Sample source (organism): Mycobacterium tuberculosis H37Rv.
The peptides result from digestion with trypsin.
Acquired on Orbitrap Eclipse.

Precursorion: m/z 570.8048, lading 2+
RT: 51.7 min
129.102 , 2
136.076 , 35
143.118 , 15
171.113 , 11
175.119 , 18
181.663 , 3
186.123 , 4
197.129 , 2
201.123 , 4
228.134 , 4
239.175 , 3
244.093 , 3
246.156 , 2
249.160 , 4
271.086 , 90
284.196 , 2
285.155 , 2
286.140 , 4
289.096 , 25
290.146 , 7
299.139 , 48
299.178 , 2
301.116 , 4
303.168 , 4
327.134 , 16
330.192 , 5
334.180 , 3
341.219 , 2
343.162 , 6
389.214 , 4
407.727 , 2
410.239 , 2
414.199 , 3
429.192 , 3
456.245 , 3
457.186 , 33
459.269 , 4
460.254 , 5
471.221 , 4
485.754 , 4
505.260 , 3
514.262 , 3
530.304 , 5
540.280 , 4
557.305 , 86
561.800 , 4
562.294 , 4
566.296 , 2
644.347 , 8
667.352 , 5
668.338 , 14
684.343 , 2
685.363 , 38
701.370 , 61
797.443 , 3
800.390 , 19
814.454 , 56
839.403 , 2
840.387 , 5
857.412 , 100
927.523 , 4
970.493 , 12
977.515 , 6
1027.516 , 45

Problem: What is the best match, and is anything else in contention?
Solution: IGIGDQPAVDR 99%

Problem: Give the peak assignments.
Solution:
143.118	a2
171.113	b2
175.119	y1
228.134	internal GIG
244.093	internal DQ
284.196	b3
286.140	internal IGD
290.146	y2
301.116	internal GDQ
334.180	y6-H2O++
341.219	b4
343.162	internal GIGD
389.214	y3
414.199	internal IGDQ
456.245	b5
460.254	y4
485.754	y9++
505.260	y10-H2O++
514.262	y10++
540.280	y5-NH3
557.305	y5
561.800	precursor-H2O++
562.294	precursor-NH3++
566.296	b6-H2O
667.352	y6-H2O
668.338	y6-NH3
685.363	y6
800.390	y7
839.403	y8-H2O
840.387	y8-NH3
857.412	y8
970.493	y9
1027.516	y10
Likely co-fragmented peptide: YYIGNANVAR [z=2] - y2 246.156, b2 327.134, y4 459.269, y5 530.304, y6 644.347, y7 701.370, y8 814.454, y9 977.515